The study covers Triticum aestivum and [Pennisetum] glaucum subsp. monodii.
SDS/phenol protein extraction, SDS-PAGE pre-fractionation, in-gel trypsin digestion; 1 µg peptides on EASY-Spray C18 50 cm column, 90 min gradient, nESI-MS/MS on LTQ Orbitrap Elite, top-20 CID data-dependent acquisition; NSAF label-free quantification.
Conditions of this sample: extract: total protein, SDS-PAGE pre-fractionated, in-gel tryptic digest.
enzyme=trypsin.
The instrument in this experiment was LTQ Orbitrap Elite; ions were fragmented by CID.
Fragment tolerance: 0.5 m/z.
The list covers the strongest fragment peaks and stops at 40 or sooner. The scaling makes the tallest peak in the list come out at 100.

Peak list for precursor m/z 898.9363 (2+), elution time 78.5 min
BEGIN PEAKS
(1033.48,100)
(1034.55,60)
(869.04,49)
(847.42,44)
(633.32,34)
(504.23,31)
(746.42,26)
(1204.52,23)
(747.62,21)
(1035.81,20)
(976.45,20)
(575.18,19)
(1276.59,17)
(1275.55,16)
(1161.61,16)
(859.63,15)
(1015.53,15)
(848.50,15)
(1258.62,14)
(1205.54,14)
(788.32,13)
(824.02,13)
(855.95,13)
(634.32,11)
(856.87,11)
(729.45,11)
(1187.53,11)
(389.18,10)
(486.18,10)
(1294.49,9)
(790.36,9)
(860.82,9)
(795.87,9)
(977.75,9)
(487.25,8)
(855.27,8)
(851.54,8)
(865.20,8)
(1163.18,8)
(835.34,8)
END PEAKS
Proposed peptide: EFSSAAK[+43.0058]GETLEDTIR, probability 90%
Modified residues: carbamylation on K7
Elemental formula: C75H121N21O30
Precursor error: -0.4 ppm
Explained intensity: 64%
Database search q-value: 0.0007
Annotated peaks: 389.18 y3; 486.18 y4-H2O; 504.23 y4; 575.18 b6-H2O; 633.32 y5; 634.32 y5 isotope; 746.42 y6; 847.42 y7; 848.50 y7 isotope; 976.45 y8; 1015.53 y9-H2O; 1033.48 y9; 1034.55 y9 isotope; 1187.53 y10-NH3; 1204.52 y10; 1205.54 y10 isotope; 1258.62 y11-NH3; 1275.55 y11 or b12-H2O; 1276.59 b12-NH3